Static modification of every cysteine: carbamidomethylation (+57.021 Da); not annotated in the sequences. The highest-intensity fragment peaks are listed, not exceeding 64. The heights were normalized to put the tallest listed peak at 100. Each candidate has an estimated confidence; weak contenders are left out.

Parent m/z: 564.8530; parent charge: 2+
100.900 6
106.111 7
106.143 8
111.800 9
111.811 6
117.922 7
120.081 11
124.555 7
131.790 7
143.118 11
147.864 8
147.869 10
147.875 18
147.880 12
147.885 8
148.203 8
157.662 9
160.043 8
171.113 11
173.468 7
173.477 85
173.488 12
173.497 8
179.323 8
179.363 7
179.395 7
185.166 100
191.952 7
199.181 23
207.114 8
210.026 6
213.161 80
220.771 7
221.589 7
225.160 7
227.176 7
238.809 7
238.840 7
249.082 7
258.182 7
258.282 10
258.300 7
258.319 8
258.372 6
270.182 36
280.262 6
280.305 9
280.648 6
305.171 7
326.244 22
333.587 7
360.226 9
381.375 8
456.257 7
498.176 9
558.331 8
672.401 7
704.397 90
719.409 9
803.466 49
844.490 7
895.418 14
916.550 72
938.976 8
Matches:
1) VIIVGSSLAAAK: probable, 90%
PTMs: none
Elemental formula: C51H93N13O15
Precursor error: +0.0 ppm
Intensity explained: 49%
Bonds covered: 4 of 11
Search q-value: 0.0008
Protein: Rhodanese-like domain protein (DVU_1368, Q72CB5)
Neutral mass: 1127.691 Da
Residues the ladder does not order: V1-I2, G5-L8, A9-K12
Explained peaks:
185.17  a2
199.18  internal II-CO
213.16  b2
227.18  internal II
270.18  internal IVG
326.24  b3
360.23  y4
704.40  y8
803.47  y9
916.55  y10

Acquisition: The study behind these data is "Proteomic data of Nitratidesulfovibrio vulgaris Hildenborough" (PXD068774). In terms of species, the sample is from Nitratidesulfovibrio vulgaris str. Hildenborough. The sample: strain: Hildenborough DSM 644; material: whole cell pellet; treatment: no sulfamethoxazole; dose: 0 µM; medium: hydrogen, acetate, sulfate; time: day 31, late stationary phase; extract: tryptic digest of crude extract. Proteolytic enzyme: trypsin. Instrument and fragmentation method: Orbitrap Fusion, HCD.